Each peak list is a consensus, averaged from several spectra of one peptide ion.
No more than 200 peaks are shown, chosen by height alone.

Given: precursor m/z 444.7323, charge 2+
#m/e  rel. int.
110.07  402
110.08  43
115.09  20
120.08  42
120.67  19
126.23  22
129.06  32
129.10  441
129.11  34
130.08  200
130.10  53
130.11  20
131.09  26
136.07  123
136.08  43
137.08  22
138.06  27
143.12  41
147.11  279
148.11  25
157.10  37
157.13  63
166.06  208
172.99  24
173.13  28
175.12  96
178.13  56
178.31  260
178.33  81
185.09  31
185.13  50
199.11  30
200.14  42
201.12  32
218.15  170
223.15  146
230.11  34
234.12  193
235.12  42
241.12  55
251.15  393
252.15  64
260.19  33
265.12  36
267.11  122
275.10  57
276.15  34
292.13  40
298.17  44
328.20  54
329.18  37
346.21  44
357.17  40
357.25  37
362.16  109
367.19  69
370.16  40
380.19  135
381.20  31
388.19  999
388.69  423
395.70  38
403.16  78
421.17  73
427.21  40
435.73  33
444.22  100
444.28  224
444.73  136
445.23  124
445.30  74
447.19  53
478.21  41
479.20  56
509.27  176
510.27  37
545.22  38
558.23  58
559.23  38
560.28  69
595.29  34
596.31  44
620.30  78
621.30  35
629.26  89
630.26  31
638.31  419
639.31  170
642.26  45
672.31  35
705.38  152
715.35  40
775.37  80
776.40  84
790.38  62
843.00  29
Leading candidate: LHEYQAK - 99%
Elemental formula: C40H61N11O12 | Calculated monoisotopic mass: 887.4501 Da | Explained intensity: 62% | Cleavages seen: 6 of 6 | Source protein: Succinate--CoA ligase [ADP-forming] subunit beta (sucC, P0A836) | Protein positions: 3-9 | Organism: Escherichia coli | Residues whose order the peaks leave open: none
Explained peaks: 147.11 -> y1 | 218.15 -> y2 | 346.21 -> y3 | 509.27 -> y4 | 638.31 -> y5 | 775.37 -> y6 | 388.19 -> y6(2+) | 251.15 -> b2 | 380.19 -> b3 | 129.10 -> y1-18 | 130.08 -> y1-17 | 200.14 -> y2-18 | 201.12 -> y2-17 | 328.20 -> y3-18 | 329.18 -> y3-17 | 620.30 -> y5-18 | 223.15 -> a2 | 444.73 -> precursor(2+) | 267.11 -> int(HE) | 292.13 -> int(YQ) | 403.16 -> int(EYQ-18) | 421.17 -> int(EYQ) | 558.23 -> int(HEYQ) | 110.07 -> imm H | 136.07 -> imm Y | 130.10 -> y1-18 isotope | 131.09 -> y1-17 isotope | 137.08 -> imm Y isotope | 148.11 -> y1 isotope | 252.15 -> b2 isotope | 381.20 -> b3 isotope | 388.69 -> y6(2+) isotope | 445.23 -> precursor(2+) isotope | 510.27 -> y4 isotope | 559.23 -> int(HEYQ) isotope | 621.30 -> y5-18 isotope | 639.31 -> y5 isotope

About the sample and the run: Sample organism: Escherichia coli. Ions fragmented via HCD.